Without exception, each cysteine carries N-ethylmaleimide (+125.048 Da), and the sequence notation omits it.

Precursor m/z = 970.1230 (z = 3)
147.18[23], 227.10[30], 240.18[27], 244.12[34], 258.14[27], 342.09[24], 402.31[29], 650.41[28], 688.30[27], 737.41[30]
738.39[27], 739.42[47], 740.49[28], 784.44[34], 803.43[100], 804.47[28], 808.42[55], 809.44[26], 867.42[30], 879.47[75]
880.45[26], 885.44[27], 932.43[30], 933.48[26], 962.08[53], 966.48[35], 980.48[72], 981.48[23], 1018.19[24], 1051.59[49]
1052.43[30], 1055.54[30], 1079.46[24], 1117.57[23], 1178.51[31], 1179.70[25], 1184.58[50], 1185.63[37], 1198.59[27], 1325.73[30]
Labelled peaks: y1 147.18, y11 1325.73, y19²⁺ 1178.51, y22³⁺ 932.43, b7 966.48, b5-NH3 650.41
Leading candidate: NIYYLCAPNRHLAEHSPYYEAMK
Match probability: 0.60
Runners-up: none of these - 0.40

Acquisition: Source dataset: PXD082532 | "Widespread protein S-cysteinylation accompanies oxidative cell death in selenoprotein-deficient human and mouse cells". The study's record names Homo sapiens and Mus musculus. The sample: extract: in-gel tryptic digest. The enzyme used for digestion was trypsin. Acquired on Orbitrap Fusion Lumos with HCD. MS2 resolution: low (0.5 m/z tolerance).